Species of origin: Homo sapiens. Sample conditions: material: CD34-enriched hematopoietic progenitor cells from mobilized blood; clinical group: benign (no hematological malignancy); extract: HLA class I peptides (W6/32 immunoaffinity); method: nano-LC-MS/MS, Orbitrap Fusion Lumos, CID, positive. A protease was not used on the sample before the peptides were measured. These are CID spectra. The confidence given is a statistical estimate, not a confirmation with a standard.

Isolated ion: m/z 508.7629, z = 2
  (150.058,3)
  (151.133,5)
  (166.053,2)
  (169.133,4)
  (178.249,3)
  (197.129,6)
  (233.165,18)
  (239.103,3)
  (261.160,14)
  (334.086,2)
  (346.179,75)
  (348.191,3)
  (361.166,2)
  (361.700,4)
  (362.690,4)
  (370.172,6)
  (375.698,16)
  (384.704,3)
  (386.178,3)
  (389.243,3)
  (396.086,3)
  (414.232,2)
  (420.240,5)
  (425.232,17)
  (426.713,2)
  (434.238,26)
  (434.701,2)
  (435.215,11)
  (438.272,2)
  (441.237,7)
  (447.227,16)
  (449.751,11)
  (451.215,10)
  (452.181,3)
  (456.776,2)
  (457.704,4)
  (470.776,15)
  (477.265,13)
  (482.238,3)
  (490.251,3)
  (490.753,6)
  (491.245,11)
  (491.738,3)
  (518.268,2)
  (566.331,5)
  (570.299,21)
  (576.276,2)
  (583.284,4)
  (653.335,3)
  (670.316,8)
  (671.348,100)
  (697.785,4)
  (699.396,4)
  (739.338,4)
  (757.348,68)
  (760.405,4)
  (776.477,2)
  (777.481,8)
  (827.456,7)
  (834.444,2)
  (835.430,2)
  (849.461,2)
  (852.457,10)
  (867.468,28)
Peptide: NRDLATPVM, probability 99%
Error: -0.8 ppm; Backbone bonds with an ion: 6 of 8; Organism: Homo sapiens; Order taken from the database: N1-D3
Annotation: 671.35 [b6] | 346.18 [y3] | 867.47 [b8] | 434.24 [b8(2+)] | 570.30 [b5] | 425.23 [b8-18(2+)] | 447.23 [y4] | 375.70 [b7-18(2+)] | 197.13 [internal PV] | 169.13 [internal PV-28] | 384.70 [b7(2+)] | 653.34 [b6-18] | 150.06 [y1] | 386.18 [b3] | 482.24 [b4-17] | 849.46 [b8-18] | 518.27 [y5]
Another precursor seems to contribute: LPQVQNTAM[Oxidation], 2+, precursor 509.25. Ions: 166.05 [y1] | 438.27 [b4] | 452.18 [y4] | 566.33 [b5] | 852.46 [b8]